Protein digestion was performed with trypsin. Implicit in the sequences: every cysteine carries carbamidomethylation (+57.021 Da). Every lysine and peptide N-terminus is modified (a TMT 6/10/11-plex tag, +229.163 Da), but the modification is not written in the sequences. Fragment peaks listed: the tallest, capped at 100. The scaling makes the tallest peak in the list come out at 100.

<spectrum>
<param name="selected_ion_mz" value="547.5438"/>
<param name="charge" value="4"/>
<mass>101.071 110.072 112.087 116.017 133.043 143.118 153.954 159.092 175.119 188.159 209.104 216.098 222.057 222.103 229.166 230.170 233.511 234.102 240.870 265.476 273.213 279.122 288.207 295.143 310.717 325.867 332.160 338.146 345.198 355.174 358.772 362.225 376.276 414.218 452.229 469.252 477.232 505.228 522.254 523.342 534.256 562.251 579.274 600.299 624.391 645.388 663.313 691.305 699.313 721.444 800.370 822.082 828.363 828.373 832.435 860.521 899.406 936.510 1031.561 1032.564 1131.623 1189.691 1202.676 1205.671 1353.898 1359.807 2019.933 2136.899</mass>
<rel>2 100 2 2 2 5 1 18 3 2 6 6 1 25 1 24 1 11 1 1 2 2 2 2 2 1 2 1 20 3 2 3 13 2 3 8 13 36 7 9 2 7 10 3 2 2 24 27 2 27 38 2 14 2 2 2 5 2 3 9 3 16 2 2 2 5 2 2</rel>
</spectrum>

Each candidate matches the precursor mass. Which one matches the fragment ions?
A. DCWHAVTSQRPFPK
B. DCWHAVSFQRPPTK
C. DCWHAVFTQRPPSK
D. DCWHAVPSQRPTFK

Option D.

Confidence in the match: firm
Fragment annotation: {"101.071": "Imm-Q", "110.072": "Imm-H", "112.087": "Imm-R-NH3", "133.043": "Imm-C(cam)", "159.092": "Imm-W", "209.104": "internal-HA", "216.098": "internal-SQ", "230.170": "intact tag", "345.198": "b1+", "376.276": "y1+", "469.252": "internal-PSQR", "477.232": "a2+", "505.228": "b2+", "523.342": "y2+", "624.391": "y3+", "663.313": "a3+", "691.305": "b3+", "721.444": "y4+", "800.370": "a4+", "828.363": "b4+", "860.521": "y5-NH3+", "899.406": "b5+", "1189.691": "y8+", "1359.807": "y10+"}